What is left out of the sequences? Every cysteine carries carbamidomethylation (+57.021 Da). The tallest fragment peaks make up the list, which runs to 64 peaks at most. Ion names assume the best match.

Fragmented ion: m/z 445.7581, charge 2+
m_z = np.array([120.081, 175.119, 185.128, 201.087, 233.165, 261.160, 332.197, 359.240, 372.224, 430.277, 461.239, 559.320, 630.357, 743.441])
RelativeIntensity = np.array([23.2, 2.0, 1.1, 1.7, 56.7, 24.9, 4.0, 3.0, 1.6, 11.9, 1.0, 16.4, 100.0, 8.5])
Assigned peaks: 175.119 [y1 +R]; 359.240 [y3 +AI]; 430.277 [y4 +A]; 559.320 [y5 +E]; 630.357 [y6 +A]; 743.441 [y7 +L]; 372.224 [y7++]; 261.160 [b2 +FL]; 332.197 [b3 +A]; 461.239 [b4 +E]; 233.165 [a2]; 185.128 [int LA]; 201.087 [int AE]; 120.081 [imm(F)]
Leading candidate: FLAEAAIR (confidence 99%)
Modifications: none
Chemical formula: C41H67N11O11
Mass error: -0.6 ppm
Order taken from the database: A6-I7

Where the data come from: The sample: run type: standard. Tandem mass spectra were obtained by HCD. No biological sample was used; the peptides were synthesised.